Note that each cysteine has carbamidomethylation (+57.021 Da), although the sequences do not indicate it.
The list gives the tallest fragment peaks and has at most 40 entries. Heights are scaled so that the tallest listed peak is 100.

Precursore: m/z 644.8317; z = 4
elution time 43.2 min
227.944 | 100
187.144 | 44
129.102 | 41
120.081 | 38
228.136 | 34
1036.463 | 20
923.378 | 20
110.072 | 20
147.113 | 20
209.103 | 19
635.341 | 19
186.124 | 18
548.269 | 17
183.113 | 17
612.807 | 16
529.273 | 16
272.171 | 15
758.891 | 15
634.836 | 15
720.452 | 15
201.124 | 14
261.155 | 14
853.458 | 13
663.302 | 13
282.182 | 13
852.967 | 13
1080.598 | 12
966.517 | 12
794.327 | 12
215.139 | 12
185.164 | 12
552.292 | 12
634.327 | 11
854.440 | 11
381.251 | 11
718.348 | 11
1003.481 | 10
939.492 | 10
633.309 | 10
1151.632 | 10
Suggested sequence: LNVVEQEKIDKLMIEMDGTENK (90%)
Modified residues: none; Elemental formula: C109H186N28O39S2; Error: +4.0 ppm; Share of listed intensity explained: 25%; Cleavages seen: 8 of 21; Stretches of unproven order: L1-N2, V3-M13, G18-E20
Explained peaks: 129.102 y1-18, 147.113 y1, 228.136 b2, 261.155 y2, 548.269 y5, 663.302 y6, 794.327 y7, 923.378 y8, 1036.463 y9

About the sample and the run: Species listed for the study: Mus musculus and Heterocephalus glaber. The study asks how naked mole-rat hearts handle glycogen under anoxia and whether amylase protein is present in naked mole-rat and mouse organs. Heart, liver and brain homogenates from both species were separated by SDS-PAGE, and bands in the expected amylase size ranges were excised and analysed by proteomics to verify amylase. Recorded for this sample: extract: in-gel tryptic digest. The proteins had been digested by trypsin. Measured on Orbitrap Exploris 480 (HCD).